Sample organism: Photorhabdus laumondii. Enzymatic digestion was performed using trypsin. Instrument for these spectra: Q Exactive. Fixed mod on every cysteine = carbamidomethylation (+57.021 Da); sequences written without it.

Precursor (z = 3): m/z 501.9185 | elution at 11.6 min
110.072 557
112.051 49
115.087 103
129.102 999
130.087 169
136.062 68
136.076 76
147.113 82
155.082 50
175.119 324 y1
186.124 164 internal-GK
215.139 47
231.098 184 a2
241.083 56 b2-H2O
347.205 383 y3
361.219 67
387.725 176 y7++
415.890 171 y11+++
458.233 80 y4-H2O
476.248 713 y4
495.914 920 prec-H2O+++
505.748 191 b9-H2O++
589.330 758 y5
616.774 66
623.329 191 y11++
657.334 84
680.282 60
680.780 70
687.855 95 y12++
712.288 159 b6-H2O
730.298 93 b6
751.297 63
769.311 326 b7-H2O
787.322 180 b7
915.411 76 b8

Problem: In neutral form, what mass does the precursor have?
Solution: The value is 1502.734 Da, the product of (m/z − 1.00728) and 3.

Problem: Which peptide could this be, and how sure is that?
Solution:
  EEGREEGKLETAR [confident, 99%]